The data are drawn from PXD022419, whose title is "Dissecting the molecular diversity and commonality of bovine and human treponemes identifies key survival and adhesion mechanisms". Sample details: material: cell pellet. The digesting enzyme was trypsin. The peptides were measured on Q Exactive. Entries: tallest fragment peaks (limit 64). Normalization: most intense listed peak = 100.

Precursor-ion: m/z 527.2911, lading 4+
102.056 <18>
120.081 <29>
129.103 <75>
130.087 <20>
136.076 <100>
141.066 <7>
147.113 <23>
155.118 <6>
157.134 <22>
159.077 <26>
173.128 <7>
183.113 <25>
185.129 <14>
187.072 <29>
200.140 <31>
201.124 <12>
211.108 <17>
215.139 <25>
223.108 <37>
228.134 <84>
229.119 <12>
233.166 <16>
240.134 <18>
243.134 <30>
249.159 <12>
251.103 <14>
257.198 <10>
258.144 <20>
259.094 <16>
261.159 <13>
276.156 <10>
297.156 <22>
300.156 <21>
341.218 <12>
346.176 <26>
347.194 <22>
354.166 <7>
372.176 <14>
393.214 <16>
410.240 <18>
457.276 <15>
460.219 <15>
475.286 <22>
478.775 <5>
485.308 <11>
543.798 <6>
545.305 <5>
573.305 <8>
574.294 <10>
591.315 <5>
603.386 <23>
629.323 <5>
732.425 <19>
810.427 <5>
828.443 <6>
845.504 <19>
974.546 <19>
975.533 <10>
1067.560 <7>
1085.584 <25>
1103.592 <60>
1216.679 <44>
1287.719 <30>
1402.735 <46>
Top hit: LNLSYIDALEELEKKAEK (confidence 0.99)
Modifications: none | Calculated monoisotopic mass: 2105.1256 Da | Mass error: +4.6 ppm | Backbone bonds with an ion: 15 of 17 | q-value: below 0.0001 | Order not fixed by the main ion series: L1-N2, S4-Y5
Peak annotations: 147.113 [y1+], 276.156 [y2+], 347.194 [y3+], 475.286 [y4+], 603.386 [y5+], 732.425 [y6+], 845.504 [y7+], 974.546 [y8+], 1103.592 [y9+], 1216.679 [y10+], 1287.719 [y11+], 1402.735 [y12+], 228.134 [b2+], 341.218 [b3+], 591.315 [b5+], 129.103 [y1-H2O+], 130.087 [y1-NH3+], 258.144 [y2-H2O+], 457.276 [y4-H2O+], 478.775 [y8-H2O++], 1085.584 [y9-H2O+], 543.798 [y9-NH3++], 211.108 [b2-NH3+], 410.240 [b4-H2O+], 573.305 [b5-H2O+], 574.294 [b5-NH3+], 200.140 [a2+], 157.134 [AL-CO internal], 159.077 [DA-CO internal], 173.128 [LS-CO internal], 183.113 [LS-H2O internal], 185.129 [AL internal], 187.072 [DA internal], 201.124 [LS internal], 215.139 [LE-CO internal], 223.108 [SY-CO internal], 229.119 [ID internal], 243.134 [LE internal], 251.103 [SY internal], 257.198 [KK internal], 259.094 [EE internal], 300.156 [IDA internal], 354.166 [LEE-H2O internal], 372.176 [LEE internal], 102.056 [Imm-E], 136.076 [Imm-Y]